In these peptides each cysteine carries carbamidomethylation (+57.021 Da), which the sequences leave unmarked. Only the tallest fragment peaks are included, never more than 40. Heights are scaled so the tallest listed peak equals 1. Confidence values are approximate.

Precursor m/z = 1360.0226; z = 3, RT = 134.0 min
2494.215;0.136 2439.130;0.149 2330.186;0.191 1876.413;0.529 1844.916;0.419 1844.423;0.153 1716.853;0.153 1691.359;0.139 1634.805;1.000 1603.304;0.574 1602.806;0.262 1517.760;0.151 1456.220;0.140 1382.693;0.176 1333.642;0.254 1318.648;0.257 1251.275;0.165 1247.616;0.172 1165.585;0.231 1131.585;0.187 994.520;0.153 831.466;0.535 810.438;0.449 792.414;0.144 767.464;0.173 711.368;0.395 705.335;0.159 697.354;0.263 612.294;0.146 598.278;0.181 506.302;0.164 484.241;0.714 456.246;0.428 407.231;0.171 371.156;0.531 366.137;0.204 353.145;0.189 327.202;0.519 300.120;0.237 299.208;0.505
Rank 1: GAVVPDSALPFNFQAAYGLSDQLAQAISDHYPVEVM[Oxidation]LK, strong, 90%
Mass error: +6.5 ppm
Cleavages seen: 12 of 37
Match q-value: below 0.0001
Residues whose order the peaks leave open: G1-V4, P5-A8, P10-Y17, G18-L23, A24-Q25, A26-I27, S28-D29, P32-E34, M36-K38
Peak annotations:
* 299.208 = a4
* 300.120 = PDS internal
* 327.202 = b4
* 371.156 = PDSA internal
* 407.231 = y3
* 484.241 = PDSAL internal
* 506.302 = y4
* 697.354 = b8
* 705.335 = PFNFQA internal
* 767.464 = y7-64
* 792.414 = b9-18
* 810.438 = b9
* 831.466 = y7
* 994.520 = y8
* 1131.585 = y9
* 1165.585 = y21^2+
* 1333.642 = y11
* 1517.760 = y13
* 1602.806 = y29-64^2+
* 1603.304 = y29-64^2+ M+1
* 1634.805 = y29^2+
* 1691.359 = y30^2+
* 1716.853 = y15
* 1844.423 = y34-64^2+
* 1844.916 = y34-64^2+ M+1
* 1876.413 = y34^2+
* 2330.186 = y21

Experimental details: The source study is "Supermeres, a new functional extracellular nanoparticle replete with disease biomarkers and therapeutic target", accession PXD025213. Species of origin: Homo sapiens. Peptides were generated by digestion with trypsin. Instrument: Q Exactive Plus, HCD.